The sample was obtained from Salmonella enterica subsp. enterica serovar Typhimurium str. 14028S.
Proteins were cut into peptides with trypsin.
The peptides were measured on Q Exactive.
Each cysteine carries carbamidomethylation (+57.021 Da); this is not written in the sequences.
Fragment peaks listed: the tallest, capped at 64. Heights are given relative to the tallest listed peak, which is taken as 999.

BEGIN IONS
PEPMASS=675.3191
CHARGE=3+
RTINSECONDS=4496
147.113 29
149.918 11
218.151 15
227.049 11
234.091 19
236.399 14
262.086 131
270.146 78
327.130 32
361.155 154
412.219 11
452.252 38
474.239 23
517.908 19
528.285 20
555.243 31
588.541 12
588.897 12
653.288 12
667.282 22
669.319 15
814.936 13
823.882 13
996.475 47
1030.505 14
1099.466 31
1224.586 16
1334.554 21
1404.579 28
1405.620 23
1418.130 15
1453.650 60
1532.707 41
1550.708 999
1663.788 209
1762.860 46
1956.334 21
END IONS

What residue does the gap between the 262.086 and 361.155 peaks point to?
The spacing comes out at 99.069. That corresponds to valine (V), residue mass 99.068.

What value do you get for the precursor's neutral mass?
2022.935 Da. Working: subtract the proton mass 1.00728 from the m/z, then multiply by 3.

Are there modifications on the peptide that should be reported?
Nope.

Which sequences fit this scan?
TCVLPGGDIDGSREDYAAK [very strong]

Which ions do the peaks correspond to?
147.113 y(1) +K, 218.151 y(2) +A, 452.252 y(4) +YA, 996.475 y(9), 1224.586 y(11) +ID, 1453.650 y(14) +GGD, 1550.708 y(15) +P, 1663.788 y(16) +L, 1762.860 y(17) +V, 262.086 b(2) +TC, 361.155 b(3) +V, 474.239 b(4) +L, 1532.707 y(15)-18, 823.882 y(16)-17^2, 234.091 a(2), 669.319 precursor-18^3, 327.130 internal PGGD, 555.243 internal PGGDID

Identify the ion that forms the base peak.
At m/z 1550.708: y(15), corresponding to the last 15 residues (PGGDIDGSREDYAAK), charge 1+.